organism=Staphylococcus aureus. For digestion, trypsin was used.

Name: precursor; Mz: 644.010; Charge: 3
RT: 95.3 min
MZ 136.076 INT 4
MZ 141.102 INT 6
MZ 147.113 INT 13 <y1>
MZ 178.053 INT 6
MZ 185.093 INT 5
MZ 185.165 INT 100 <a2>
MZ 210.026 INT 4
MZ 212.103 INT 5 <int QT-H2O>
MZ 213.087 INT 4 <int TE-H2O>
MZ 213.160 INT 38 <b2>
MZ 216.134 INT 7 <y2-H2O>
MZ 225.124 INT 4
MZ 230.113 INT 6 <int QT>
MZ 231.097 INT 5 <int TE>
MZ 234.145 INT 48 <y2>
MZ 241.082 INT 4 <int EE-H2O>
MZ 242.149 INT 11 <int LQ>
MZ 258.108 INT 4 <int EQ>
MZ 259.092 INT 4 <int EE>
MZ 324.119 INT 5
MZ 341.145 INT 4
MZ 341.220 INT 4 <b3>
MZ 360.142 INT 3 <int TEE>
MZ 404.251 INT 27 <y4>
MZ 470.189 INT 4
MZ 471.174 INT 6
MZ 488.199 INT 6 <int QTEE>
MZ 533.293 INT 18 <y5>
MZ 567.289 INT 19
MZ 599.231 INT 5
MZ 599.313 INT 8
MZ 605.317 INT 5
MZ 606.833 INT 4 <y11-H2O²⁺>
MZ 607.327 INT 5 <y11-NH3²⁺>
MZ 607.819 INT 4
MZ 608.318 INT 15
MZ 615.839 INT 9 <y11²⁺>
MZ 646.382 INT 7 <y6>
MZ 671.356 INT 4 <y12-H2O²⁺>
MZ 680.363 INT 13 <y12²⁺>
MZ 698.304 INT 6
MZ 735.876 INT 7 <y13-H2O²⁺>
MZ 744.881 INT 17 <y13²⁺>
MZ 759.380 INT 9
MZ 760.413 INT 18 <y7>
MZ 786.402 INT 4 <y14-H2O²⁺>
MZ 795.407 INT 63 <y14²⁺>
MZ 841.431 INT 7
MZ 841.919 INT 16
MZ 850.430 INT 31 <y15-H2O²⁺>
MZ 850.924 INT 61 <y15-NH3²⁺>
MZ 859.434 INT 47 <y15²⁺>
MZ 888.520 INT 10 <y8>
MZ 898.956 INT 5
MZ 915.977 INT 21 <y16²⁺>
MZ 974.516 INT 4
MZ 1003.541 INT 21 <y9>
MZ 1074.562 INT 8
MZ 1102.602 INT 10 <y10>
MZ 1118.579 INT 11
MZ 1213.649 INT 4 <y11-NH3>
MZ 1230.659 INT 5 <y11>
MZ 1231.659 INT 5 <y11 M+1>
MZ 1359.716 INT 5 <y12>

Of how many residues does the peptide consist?
Residue count: 17.

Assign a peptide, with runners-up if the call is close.
VLQTEEQVDKNIEGISK, probability 99%

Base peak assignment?
m/z 185.165 is labelled a2, which refers to the first 2 residues (VL), charge 1+, minus CO.

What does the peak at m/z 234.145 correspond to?
m/z 234.145: y2, the last 2 residues (SK), charge 1+.

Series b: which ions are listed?
b2 and b3.

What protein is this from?
Tyrosine--tRNA ligase (tyrS, Q99TD5), residues 89 to 105.